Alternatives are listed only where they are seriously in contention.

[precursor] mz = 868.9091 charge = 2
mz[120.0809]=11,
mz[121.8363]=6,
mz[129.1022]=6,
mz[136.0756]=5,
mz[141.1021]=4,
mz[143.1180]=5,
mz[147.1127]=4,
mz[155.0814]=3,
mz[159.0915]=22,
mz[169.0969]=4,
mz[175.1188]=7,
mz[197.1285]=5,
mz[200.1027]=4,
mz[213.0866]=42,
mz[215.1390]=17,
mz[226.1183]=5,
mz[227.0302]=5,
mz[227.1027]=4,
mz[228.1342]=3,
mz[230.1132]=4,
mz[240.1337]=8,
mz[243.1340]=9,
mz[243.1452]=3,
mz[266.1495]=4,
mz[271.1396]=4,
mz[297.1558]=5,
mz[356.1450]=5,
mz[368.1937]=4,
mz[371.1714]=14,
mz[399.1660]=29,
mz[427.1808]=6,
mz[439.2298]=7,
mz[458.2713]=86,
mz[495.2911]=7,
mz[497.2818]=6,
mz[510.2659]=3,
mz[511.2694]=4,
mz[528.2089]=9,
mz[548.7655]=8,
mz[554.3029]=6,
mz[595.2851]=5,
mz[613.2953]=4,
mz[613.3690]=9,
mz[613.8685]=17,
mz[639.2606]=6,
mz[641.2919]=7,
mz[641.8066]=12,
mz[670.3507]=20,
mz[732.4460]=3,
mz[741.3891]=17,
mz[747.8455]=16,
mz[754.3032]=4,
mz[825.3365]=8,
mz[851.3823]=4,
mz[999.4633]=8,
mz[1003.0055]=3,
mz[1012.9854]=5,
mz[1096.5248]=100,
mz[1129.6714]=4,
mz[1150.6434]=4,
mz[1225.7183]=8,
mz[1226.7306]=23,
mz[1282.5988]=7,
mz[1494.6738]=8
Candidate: ELPDWPEEAPDPSVR, 99%
Modifications: none | Calculated mass: 1735.8053 Da | Mass error: -1.0 ppm | Explained intensity: 66% | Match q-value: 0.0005 | Protein match: AP-3 complex subunit beta-2 (AP3B2, Q13367) | Residues: 640-654 | Residues whose order the peaks leave open: E1-L2, P3-D4, P10-D11, P12-V14
Peak annotations: 1096.5248 y10, 458.2713 y4, 213.0866 internal-PD, 399.1660 internal-PDW, 159.0915 immonium W, 670.3507 y6, 215.1390 a2, 741.3891 y7, 747.8455 y13^2, 641.8066 y11^2, 528.2089 internal-DWPE, 243.1340 b2, 999.4633 y9, 548.7655 y10^2, 1494.6738 y13, 175.1188 y1, 1282.5988 y11, 641.2919 b5, 427.1808 internal-PEEA, 639.2606 internal-PEEAPD, 356.1450 internal-PEE, 169.0969 internal-AP, 227.1027 internal-PE, 754.3032 internal-PDWPEE, 141.1021 internal-AP-CO, 613.2953 a5

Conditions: The biological source of the sample is Homo sapiens. The proteins had been digested by trypsin. Fragmented by HCD.